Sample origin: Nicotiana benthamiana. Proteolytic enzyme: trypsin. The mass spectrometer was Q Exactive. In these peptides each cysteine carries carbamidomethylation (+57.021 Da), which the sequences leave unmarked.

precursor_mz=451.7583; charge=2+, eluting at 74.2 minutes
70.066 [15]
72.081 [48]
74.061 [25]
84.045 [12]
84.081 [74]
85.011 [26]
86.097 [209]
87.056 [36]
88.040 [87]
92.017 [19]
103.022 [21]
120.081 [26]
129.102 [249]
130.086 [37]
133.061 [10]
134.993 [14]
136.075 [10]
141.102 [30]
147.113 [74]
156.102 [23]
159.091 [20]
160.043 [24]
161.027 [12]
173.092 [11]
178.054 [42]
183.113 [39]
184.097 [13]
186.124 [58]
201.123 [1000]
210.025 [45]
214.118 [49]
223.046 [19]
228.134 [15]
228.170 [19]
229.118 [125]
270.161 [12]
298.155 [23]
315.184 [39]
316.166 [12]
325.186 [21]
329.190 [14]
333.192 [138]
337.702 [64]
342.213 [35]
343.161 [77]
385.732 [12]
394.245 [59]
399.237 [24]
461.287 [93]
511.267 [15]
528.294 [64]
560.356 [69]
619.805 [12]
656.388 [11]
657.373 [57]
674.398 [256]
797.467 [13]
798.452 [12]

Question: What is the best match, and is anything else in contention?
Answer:
- DINVKWK (almost certain)

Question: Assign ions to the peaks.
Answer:
- 201.123: a(2)
- 674.398: y(5)
- 129.102: y(1)-H2O
- 86.097: imm L/I
- 333.192: y(2)
- 229.118: b(2)
- 461.287: y(3)
- 88.040: a(1)
- 343.161: b(3)
- 147.113: y(1)
- 84.081: imm K-NH3
- 560.356: y(4)
- 337.702: y(5) 2+
- 528.294: NVKW internal
- 394.245: y(6) 2+
- 186.124: NV-CO internal
- 657.373: y(5)-NH3
- 214.118: NV internal
- 72.081: imm V
- 315.184: y(2)-H2O
- 130.086: y(1)-NH3
- 87.056: imm N
- 342.213: NVK internal
- 159.091: imm W
- 228.170: VK internal
- 228.134: IN internal
- 329.190: y(5)-NH3 2+
- 385.732: y(6)-NH3 2+
- 316.166: y(2)-NH3

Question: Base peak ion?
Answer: Peak m/z 201.123 -> a(2): the first 2 residues (DI), charge 1+, minus CO.

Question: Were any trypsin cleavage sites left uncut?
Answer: 1 altogether: after K5.

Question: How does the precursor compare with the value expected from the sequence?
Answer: The m/z calculates to 451.7584, so the error is -0.1 ppm.